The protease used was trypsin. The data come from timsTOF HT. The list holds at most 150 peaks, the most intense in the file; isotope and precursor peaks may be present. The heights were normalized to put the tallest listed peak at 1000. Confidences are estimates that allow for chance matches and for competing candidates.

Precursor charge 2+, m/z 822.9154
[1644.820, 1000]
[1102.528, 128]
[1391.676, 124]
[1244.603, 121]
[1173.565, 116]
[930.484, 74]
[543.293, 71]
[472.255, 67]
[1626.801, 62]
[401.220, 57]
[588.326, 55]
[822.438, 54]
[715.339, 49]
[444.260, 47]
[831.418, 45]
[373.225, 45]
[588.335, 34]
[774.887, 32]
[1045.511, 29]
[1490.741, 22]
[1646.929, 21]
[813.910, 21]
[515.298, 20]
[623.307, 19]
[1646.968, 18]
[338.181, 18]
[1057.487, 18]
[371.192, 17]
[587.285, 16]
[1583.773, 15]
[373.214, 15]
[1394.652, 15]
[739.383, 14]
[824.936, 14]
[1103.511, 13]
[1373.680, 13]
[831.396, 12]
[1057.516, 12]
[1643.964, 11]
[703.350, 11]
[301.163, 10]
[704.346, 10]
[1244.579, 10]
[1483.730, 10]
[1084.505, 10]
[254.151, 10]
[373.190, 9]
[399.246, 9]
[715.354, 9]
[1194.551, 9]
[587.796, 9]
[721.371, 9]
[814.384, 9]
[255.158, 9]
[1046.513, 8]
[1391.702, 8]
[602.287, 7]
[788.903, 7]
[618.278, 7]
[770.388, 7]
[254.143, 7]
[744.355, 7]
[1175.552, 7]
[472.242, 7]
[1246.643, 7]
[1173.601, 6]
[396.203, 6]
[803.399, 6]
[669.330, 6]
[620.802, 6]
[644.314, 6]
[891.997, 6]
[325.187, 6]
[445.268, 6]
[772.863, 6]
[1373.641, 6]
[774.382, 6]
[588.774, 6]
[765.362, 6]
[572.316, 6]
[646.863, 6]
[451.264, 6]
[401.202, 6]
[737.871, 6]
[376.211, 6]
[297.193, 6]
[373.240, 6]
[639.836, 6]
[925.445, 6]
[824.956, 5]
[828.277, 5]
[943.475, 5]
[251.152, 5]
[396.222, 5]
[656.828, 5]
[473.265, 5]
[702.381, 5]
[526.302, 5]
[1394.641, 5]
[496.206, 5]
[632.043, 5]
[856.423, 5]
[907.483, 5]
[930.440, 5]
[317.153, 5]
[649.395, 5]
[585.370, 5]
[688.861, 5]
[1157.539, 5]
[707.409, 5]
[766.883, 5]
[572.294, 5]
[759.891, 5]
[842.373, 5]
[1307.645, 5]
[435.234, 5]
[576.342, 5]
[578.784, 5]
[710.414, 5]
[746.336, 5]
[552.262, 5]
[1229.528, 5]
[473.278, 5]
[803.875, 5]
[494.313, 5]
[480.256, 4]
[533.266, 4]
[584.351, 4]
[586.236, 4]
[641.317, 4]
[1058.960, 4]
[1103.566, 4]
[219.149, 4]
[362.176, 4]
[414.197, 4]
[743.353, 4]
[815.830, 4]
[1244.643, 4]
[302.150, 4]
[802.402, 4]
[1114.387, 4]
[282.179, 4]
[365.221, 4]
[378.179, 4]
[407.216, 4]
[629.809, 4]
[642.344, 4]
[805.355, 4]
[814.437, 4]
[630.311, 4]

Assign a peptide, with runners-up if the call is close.
1. PGVFAAGDVQDHIYR (confidence 0.99)

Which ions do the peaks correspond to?
1644.820 [prec+]; 1102.528 [y9+]; 1391.676 [y12+]; 1244.603 [y11+]; 1173.565 [y10+]; 930.484 [y7+]; 543.293 [b6+]; 472.255 [b5+]; 401.220 [b4+]; 588.326 [y4+]; 715.339 [b8+]; 444.260 [a5+]; 831.418 [y6+]; 373.225 [a4+]; 1045.511 [y8+]; 1490.741 [y13+]; 813.910 [prec-H2O++]; 515.298 [a6+]; 338.181 [y2+]; 1057.487 [b11+]; 587.285 [y10++]; 1373.680 [y12-H2O+]; 703.350 [y5+]; 1084.505 [y9-H2O+]; 254.151 [b3+]; 1194.551 [b12+]; 814.384 [prec-NH3++]; 1046.513 [y8+ M+1]; 774.382 [y14++]; 588.774 [b12-H2O++]; 451.264 [y3+]; 925.445 [b10-NH3+]; 251.152 [HI internal]; 1307.645 [b13+]; 578.784 [y10-NH3++]

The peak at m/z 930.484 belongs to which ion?
The peak at m/z 930.484 comes from y7+, that is, the last 7 residues (VQDHIYR), charge 1+.

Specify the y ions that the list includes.
y2, y3, y4, y5, y6, y7, y8, y9, y10, y11, y12, y13 and y14.

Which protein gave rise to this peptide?
Thioredoxin reductase (trxB, A0A3M7TGU9), residues 275 to 289.